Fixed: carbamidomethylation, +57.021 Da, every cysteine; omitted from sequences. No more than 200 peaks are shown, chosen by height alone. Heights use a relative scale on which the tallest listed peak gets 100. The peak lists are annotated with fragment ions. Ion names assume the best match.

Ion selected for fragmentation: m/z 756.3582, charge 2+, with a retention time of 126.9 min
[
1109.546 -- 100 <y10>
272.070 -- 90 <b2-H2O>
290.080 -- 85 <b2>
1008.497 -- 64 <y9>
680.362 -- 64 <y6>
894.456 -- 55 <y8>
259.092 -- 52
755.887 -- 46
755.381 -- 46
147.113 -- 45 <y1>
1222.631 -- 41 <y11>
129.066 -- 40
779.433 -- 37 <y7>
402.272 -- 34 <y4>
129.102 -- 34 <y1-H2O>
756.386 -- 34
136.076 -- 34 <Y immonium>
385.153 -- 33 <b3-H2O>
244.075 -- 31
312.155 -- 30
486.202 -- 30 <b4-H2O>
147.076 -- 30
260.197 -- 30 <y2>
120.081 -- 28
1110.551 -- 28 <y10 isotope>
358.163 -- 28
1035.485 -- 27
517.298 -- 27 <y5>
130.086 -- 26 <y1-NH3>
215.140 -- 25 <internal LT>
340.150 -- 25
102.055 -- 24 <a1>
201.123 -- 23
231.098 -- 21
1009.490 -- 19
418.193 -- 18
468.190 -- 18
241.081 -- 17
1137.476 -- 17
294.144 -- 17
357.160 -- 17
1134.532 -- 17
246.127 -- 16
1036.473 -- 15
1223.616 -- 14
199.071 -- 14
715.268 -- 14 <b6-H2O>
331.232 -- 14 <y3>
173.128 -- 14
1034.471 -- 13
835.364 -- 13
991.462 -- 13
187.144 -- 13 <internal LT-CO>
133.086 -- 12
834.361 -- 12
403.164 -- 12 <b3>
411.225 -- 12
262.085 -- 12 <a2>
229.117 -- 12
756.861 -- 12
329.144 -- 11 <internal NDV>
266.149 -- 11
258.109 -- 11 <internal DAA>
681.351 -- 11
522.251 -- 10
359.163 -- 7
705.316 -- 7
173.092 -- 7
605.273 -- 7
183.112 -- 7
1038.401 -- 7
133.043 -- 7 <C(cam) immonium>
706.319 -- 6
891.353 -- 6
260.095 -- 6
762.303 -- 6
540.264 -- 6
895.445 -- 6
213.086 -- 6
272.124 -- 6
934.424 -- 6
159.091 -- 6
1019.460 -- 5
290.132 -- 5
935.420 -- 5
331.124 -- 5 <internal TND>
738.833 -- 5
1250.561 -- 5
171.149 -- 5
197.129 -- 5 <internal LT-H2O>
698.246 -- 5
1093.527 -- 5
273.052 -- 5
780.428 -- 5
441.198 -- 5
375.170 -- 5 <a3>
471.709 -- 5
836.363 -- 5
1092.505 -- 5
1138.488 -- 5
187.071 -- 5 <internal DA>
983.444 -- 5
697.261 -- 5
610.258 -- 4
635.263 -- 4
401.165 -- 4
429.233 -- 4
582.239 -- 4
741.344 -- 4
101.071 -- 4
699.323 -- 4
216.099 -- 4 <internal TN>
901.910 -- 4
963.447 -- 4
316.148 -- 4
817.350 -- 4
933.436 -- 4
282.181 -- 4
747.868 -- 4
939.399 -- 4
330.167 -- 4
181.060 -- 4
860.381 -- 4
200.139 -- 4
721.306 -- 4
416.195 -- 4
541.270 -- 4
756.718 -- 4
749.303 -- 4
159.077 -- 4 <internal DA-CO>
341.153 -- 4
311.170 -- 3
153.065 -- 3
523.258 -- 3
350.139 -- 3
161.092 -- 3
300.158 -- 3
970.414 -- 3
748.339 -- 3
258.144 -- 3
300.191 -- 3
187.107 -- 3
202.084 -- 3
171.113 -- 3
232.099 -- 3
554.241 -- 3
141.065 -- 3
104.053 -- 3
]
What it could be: {"ECLTNDVYDAALK": 0.99}
Modified residues: only the fixed ones; Molecular formula: C64H102N16O24S; Precursor error: +3.0 ppm; Matched intensity: 47%; Bond coverage: 11 of 12; From protein: Methylmalonyl-CoA mutase, mitochondrial (MMUT, P22033); Location: 432-444; Taxon: Homo sapiens; Neutral mass: 1510.702 Da; Order not fixed by the main ion series: E1-C2

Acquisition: The sample was obtained from Homo sapiens. Sample conditions: material: colorectal tissue, microdissected cells (FFPE); clinical group: cancer. Dissociation method: HCD.